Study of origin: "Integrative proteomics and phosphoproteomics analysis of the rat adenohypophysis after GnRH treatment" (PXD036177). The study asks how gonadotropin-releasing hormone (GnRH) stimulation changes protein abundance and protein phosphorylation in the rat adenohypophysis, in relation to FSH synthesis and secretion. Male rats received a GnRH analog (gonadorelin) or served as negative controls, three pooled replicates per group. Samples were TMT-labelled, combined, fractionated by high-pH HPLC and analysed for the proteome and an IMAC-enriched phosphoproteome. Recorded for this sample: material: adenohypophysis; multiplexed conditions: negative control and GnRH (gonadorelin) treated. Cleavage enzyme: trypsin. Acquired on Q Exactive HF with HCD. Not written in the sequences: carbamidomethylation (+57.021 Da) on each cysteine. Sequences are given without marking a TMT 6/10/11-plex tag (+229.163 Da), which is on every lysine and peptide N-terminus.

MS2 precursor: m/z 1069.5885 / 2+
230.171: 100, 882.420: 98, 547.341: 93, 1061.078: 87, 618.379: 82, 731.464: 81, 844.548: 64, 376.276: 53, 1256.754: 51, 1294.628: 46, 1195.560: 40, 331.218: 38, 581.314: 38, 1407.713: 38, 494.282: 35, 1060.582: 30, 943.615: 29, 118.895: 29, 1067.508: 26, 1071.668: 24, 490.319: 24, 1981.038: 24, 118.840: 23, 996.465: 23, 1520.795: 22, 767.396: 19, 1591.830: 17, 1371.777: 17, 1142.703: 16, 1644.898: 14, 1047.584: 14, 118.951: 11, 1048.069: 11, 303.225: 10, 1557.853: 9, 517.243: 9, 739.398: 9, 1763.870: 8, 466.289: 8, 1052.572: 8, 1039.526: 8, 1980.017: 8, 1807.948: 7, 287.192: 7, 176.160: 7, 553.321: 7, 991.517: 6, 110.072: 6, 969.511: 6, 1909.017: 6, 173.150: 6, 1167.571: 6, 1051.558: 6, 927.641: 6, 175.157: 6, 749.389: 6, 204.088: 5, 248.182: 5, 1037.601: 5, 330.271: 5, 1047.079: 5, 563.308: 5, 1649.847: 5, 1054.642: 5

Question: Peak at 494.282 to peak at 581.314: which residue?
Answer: Between the peaks lies a gap of 87.032, matching serine (S), for which the residue mass is 87.032.

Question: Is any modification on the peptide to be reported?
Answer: Negative.

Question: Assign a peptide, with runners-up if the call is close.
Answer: TYSWDNAQVILAGNK
Confidence in the match: 0.99

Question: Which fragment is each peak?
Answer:
whole tag	230.171
b5	882.420
y3	547.341
p-NH3++	1061.078
y4	618.379
y5	731.464
y6	844.548
y1	376.276
y10	1256.754
b9	1294.628
b8	1195.560
b1	331.218
b3	581.314
b10	1407.713
b2	494.282
p-H2O++	1060.582
y7	943.615
b7	1067.508
y8	1071.668
y2	490.319
b6	996.465
b11	1520.795
b4	767.396
b12	1591.830
y11	1371.777
y9	1142.703
y13	1644.898
a1	303.225
y12	1557.853
a4	739.398
a2	466.289
y14	1807.948
a3	553.321
a8	1167.571
b4-H2O	749.389
b3-H2O	563.308
y8-NH3	1054.642